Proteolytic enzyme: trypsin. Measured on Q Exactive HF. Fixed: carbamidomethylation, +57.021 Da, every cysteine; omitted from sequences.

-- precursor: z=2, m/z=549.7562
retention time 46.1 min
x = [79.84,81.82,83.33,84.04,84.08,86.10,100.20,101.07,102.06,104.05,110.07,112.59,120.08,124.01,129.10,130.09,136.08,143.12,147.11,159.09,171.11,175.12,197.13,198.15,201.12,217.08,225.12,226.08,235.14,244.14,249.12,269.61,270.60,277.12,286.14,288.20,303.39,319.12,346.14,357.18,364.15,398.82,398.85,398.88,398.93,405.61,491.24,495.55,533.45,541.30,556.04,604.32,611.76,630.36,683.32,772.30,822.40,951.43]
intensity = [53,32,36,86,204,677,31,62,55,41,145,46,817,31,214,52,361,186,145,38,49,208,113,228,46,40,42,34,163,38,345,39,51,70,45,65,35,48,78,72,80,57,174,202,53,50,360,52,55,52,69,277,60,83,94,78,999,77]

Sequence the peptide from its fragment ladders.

Given a precursor m/z of 549.7562 and a charge of 2+, the neutral mass equals 1097.498 Da.

We read the y series from the C-terminus, starting from water plus a proton (19.018):
y1 175.12: +156.10 = R
y? 491.24: +316.12 = a gap that could be C(+57.02) + R
y? 604.32: +113.08 = L/I
y? 822.40: +218.08 = a gap that could be A + M(+15.99), or M + S
y? 951.43: +129.03 = E
What remains between the final y ion and the whole peptide (MH+)? 147.08 = F

b series, N-terminal end first, starting from the mass of a proton (1.007):
b2 277.12: +276.11 = a gap that could be E + F
b3 364.15: +87.03 = S

The complement of y 604.32 lies 131.04 from b 364.15: M

That gives FESML<gap 316.12>R; these steps do not settle the rest. L is written for L/I.

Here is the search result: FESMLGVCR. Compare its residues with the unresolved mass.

316.12 = GVC[Carbamidomethyl] (calculated 316.121)
Calculated mass 1097.500 Da; observed 1097.498 Da.

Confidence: near certain
Matched peaks: 84.04 immonium E-H2O, 86.10 immonium L/I, 102.06 immonium E, 104.05 immonium M, 120.08 immonium F, 143.12 internal-LG-CO, 171.11 internal-LG, 175.12 y(1), 217.08 internal-ES, 249.12 a(2), 277.12 b(2), 346.14 b(3)-H2O, 364.15 b(3), 491.24 y(4), 604.32 y(5), 822.40 y(7), 951.43 y(8)